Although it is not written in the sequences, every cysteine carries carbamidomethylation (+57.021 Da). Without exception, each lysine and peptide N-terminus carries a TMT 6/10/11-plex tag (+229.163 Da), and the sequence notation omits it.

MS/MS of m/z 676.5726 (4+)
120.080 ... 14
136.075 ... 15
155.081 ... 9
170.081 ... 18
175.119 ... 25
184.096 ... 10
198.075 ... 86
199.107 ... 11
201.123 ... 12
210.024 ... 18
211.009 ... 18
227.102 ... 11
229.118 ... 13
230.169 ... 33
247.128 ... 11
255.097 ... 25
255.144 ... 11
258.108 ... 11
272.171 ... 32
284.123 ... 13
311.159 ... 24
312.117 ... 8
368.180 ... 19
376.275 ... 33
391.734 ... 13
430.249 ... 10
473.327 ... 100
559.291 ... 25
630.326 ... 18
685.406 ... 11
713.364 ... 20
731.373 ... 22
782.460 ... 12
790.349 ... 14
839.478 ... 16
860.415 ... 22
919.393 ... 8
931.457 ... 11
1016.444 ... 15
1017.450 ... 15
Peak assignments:
175.119 y1
272.171 y2
790.349 y7
919.393 y8
1016.444 y9
430.249 b2
559.291 b3
630.326 b4
731.373 b5
860.415 b6
931.457 b7
255.144 y2-NH3
713.364 b5-H2O
258.108 internal EGA
284.123 internal PEG
230.169 tag ion
1017.450 y9 M+1
Call: AEEATEAQEVVEATPEGACTEPR - 0.99
Molecular formula: C108[13C]4H180N29[15N]O45S; Error: +2.5 ppm; Explained intensity: 38%; Bond coverage: 11 of 22; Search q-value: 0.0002; Protein match: Surfeit locus protein 6 (SURF6, O75683)

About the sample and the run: The origin of the sample is Homo sapiens. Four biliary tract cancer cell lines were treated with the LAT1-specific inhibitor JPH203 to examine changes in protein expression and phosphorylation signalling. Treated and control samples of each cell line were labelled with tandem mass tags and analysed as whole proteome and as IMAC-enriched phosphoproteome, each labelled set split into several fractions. Experimental condition: strain: KKU-213; material: biliary tract cancer cells; extract: whole proteome. Peptides were generated by digestion with trypsin. Acquired on Q Exactive.